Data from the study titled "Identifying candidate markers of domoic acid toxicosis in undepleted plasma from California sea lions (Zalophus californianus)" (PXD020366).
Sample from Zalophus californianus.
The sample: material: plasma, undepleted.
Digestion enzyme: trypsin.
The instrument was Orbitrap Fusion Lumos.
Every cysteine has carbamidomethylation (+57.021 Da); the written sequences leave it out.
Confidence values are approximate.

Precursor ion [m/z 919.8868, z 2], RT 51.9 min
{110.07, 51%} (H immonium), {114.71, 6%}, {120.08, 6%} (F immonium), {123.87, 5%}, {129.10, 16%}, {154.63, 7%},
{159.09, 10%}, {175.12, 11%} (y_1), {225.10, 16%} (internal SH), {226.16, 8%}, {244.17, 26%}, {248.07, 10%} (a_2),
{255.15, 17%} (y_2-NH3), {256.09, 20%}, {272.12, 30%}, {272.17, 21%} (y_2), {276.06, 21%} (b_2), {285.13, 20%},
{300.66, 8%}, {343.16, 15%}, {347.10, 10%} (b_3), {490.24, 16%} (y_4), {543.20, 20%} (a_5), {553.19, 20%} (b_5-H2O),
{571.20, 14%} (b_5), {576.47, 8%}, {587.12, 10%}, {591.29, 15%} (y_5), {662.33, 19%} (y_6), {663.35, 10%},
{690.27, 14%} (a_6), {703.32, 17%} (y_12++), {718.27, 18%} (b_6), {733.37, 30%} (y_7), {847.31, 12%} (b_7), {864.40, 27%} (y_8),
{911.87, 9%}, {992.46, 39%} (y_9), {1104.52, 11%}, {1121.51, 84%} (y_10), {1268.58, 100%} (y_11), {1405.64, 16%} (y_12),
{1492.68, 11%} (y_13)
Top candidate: DCASHFEQMAATSMPR
Estimated probability: 0.99
Next best: none in contention
Modifications: only the fixed ones
Explained intensity: 74%
Bond coverage: 13 of 15
Stretches of unproven order: D1-C2, S13-M14